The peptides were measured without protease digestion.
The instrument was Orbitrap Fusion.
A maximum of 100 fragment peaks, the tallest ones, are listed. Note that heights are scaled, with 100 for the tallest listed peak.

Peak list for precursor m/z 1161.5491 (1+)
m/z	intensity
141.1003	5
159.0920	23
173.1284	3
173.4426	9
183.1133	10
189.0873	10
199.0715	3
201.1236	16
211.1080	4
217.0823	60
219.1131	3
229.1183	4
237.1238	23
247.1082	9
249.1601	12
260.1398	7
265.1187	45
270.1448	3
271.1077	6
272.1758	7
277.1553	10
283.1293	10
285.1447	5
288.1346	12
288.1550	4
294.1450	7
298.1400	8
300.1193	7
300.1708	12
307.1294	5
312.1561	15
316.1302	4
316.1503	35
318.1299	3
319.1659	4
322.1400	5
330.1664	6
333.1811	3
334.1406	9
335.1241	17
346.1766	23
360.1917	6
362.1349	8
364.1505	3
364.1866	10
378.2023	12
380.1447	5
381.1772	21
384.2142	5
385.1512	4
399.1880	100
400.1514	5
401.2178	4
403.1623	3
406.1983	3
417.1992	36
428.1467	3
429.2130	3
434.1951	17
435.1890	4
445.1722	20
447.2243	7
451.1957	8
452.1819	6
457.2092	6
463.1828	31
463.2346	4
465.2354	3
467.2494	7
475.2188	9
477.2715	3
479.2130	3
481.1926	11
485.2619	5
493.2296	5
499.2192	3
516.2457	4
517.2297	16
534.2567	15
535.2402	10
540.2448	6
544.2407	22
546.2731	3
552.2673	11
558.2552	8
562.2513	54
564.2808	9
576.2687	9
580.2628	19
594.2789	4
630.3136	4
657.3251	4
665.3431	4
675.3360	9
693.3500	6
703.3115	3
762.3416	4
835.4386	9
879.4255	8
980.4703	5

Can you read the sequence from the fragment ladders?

From precursor m/z 1161.5491 and charge 1+, the neutral mass comes to 1160.542 Da.

b ladder, starting at 1.007 for a proton, read from the N-terminus:
b2 217.0823: +216.0750 = perhaps C + L/I, or D + T, or E + S (order unknown)
b3 316.1503: +99.0680 = V
b4 417.1992: +101.0489 = T
b5 580.2628: +163.0636 = Y
b6 693.3500: +113.0872 = L/I
b7 879.4255: +186.0755 = W
b8 980.4703: +101.0448 = T
Gap from the last b ion to MH+ - H2O: 163.07 = Y

So far the sequence reads {216.0750}VTYLWTY, with masses in place of the unread parts. Each L may be isoleucine.

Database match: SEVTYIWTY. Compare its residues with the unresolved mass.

SE weighs 216.075, for the gap of 216.0750.
Total: 1160.539 Da calculated, 1160.542 Da from the precursor.

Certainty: 0.99
Labelled peaks: 159.0920 (W immonium), 189.0873 (a2), 217.0823 (b2), 265.1187 (y2-H2O), 283.1293 (y2), 288.1550 (a3), 312.1561 (int EVT-H2O), 316.1503 (b3), 330.1664 (int EVT), 346.1766 (int VTY-H2O), 360.1917 (int TYI-H2O), 364.1866 (int VTY), 378.2023 (int TYI), 399.1880 (b4-H2O), 401.2178 (int IWT), 417.1992 (b4), 451.1957 (y3-H2O), 463.2346 (int YIW), 477.2715 (int VTYI), 493.2296 (int EVTY), 552.2673 (a5), 562.2513 (b5-H2O), 564.2808 (y4-H2O), 580.2628 (b5), 675.3360 (b6-H2O), 693.3500 (b6), 879.4255 (b7), 980.4703 (b8)